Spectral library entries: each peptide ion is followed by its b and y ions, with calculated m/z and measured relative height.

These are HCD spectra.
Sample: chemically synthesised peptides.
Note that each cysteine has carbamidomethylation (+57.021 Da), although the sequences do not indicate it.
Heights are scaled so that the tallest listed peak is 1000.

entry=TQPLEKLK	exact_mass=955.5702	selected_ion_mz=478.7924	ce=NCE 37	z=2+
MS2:
- 147.113 / 71 <y1+>
- 230.114 / 487 <b2+>
- 260.197 / 101 <y2+>
- 364.239 / 173 <y6++>
- 388.292 / 209 <y3+>
- 517.334 / 204 <y4+>
- 630.419 / 135 <y5+>
- 727.471 / 1000 <y6+>

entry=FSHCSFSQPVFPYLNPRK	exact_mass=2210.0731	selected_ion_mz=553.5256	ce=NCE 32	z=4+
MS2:
- 147.113 / 134 <y1+>
- 235.108 / 43 <b2+>
- 314.200 / 26 <y5++>
- 372.167 / 93 <b3+>
- 395.732 / 25 <y6++>
- 400.267 / 172 <y3+>
- 410.905 / 132 <y10+++>
- 427.169 / 79 <b7++>
- 444.259 / 494 <y7++>
- 514.310 / 225 <y4+>
- 517.793 / 651 <y8++>
- 532.197 / 39 <b4+>
- 567.327 / 31 <y9++>
- 615.853 / 762 <y10++>
- 619.229 / 154 <b5+>
- 627.394 / 170 <y5+>
- 766.298 / 124 <b6+>
- 790.457 / 206 <y6+>
- 853.330 / 81 <b7+>
- 887.510 / 1000 <y7+>
- 981.388 / 75 <b8+>
- 1034.578 / 336 <y8+>
- 1133.647 / 35 <y9+>

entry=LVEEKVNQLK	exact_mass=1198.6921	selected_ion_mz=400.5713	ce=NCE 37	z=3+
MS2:
- 147.113 / 875 <y1+>
- 213.160 / 221 <b2+>
- 260.197 / 509 <y2+>
- 365.235 / 177 <y6++>
- 388.255 / 159 <y3+>
- 502.298 / 885 <y4+>
- 543.811 / 46 <y9++>
- 601.367 / 1000 <y5+>
- 729.462 / 417 <y6+>
- 858.504 / 231 <y7+>
- 987.547 / 91 <y8+>

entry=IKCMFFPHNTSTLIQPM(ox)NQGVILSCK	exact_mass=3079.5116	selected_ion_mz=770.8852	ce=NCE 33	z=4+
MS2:
- 147.113 / 226 <y1+>
- 242.186 / 235 <b2+>
- 307.143 / 317 <y2+>
- 394.175 / 706 <y3+>
- 402.217 / 152 <b3+>
- 507.260 / 493 <y4+>
- 533.257 / 37 <b4+>
- 583.289 / 57 <y10++>
- 588.278 / 68 <b9++>
- 620.344 / 463 <y5+>
- 631.815 / 1000 <y11++>
- 638.802 / 93 <b10++>
- 680.326 / 102 <b5+>
- 682.318 / 84 <b11++>
- 719.412 / 89 <y6+>
- 726.350 / 49 <b18+++>
- 732.842 / 300 <b12++>
- 776.433 / 626 <y7+>
- 789.384 / 697 <b13++>
- 827.394 / 238 <b6+>
- 845.926 / 237 <b14++>
- 896.455 / 122 <b23+++>
- 904.492 / 112 <y8+>
- 909.955 / 195 <b15++>
- 1018.535 / 391 <y9+>
- 1165.570 / 61 <y10+>
- 1262.623 / 317 <y11+>
- 1577.760 / 93 <b13+>